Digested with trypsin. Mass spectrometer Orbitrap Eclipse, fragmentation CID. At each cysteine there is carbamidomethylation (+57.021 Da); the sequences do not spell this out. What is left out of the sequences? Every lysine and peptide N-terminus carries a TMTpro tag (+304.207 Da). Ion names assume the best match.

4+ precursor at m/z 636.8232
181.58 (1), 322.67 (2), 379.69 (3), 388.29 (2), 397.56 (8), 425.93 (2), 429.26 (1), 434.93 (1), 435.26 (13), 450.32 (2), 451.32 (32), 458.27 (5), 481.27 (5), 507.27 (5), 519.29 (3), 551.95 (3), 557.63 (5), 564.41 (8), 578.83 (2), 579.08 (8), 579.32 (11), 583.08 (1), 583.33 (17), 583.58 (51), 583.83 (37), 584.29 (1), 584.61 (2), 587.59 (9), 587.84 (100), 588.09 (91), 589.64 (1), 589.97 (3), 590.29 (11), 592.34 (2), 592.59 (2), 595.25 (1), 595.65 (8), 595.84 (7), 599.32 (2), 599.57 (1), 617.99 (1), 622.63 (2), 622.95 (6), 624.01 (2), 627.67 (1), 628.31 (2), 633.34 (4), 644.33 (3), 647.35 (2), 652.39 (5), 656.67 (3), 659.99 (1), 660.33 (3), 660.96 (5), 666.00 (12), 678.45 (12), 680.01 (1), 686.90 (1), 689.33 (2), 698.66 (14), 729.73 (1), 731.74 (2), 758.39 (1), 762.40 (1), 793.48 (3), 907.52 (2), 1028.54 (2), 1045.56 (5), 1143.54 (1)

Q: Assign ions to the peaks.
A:
- y1, 451.32
- b12^3, 698.66
- b6^3, 435.26
- y3, 678.45
- b5^3, 397.56
- y2, 564.41
- b5^2, 595.84
- b10^3, 622.95
- b6^2, 652.39
- b11^3, 660.96
- b2, 507.27
- b4^2, 379.69
- y4, 793.48
- b3, 644.33
- y5, 907.52
- b3^2, 322.67
- y7-H3PO4, 1143.54
- b7-H3PO4^2, 686.90
- y11^3, 680.01

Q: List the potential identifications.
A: {"SDHNKLS[Phospho]S[Phospho]NDNIK": 0.99}

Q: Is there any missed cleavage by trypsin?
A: 1 altogether: after K5.

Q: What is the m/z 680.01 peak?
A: m/z 680.01 corresponds to y11^3, i.e. the last 11 residues (HNKLSSNDNIK), charge 3+.